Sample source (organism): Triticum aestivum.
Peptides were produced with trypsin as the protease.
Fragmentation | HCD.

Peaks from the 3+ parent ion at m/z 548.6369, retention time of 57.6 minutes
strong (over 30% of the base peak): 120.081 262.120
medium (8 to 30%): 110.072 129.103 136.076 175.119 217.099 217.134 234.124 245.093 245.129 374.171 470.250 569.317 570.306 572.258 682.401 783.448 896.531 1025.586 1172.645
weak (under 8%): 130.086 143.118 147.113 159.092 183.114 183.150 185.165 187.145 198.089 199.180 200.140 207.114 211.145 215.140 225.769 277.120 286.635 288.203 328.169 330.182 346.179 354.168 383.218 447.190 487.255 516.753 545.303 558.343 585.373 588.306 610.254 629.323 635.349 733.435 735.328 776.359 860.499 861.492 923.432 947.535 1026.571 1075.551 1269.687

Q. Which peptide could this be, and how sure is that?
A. FNIPFELTIVSAHR
Estimated probability: 99%
Runners-up: none found

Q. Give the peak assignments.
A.
| m/z | ion |
|---|---|
| 120.081 | immonium F |
| 262.120 | b2 |
| 569.317 | y5 |
| 783.448 | y7 |
| 217.134 | int. PF-CO |
| 175.119 | y1 |
| 374.171 | int. PFE |
| 1025.586 | y9 |
| 470.250 | y4 |
| 245.129 | int. PF |
| 682.401 | y6 |
| 896.531 | y8 |
| 245.093 | b2-NH3 |
| 1172.645 | y10 |
| 110.072 | immonium H |
| 234.124 | a2 |
| 635.349 | y11++ |
| 487.255 | int. IPFE |
| 187.145 | int. LT-CO |
| 183.150 | int. IP-CO |
| 277.120 | int. FE |
| 588.306 | int. PFELT |
| 215.140 | int. LT |
| 383.218 | y3 |
| 211.145 | int. IP |
| 1269.687 | y11 |

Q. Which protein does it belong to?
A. phosphoribosylaminoimidazole carboxylase (LOC123069188, A0A9R1FIS5), residues 486 to 499 (not unique: other genes encoding it, 2).

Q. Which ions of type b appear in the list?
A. b2.